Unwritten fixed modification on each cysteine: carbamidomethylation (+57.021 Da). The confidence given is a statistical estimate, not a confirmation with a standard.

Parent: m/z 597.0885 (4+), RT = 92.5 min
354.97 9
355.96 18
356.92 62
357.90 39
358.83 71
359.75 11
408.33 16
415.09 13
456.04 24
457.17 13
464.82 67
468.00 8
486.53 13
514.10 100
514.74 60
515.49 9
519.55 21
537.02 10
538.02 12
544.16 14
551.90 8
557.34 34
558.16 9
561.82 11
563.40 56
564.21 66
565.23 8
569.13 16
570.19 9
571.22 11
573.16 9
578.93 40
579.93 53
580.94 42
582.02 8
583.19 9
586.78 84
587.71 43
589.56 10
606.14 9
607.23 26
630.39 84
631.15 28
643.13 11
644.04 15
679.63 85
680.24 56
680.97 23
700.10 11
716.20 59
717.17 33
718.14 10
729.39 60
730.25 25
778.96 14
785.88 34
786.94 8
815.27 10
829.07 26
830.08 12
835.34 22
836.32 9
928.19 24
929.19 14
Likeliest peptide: TPSTDVVEVVVSPPYVFLPLVK 0.98
Modified residues: none; Chemical formula: C114H181N23O32; Monoisotopic mass: 2384.3243 Da; Share of listed intensity explained: 43%
What each peak is:
358.83,y3
359.75,y3 isotope
456.04,y4
564.21,b11++
569.13,y5
586.78,y10++
607.23,b12++
630.39,y11++
679.63,y12++
700.10,b7
716.20,y6
717.17,y6 isotope
729.39,y13++
778.96,y14++
785.88,b15++
815.27,y7
829.07,b8
830.08,b8 isotope
835.34,b16++
928.19,b9
929.19,b9 isotope

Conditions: The digesting enzyme was trypsin. Fragmentation | CID. The fragment scans are low resolution (about ±0.5 m/z).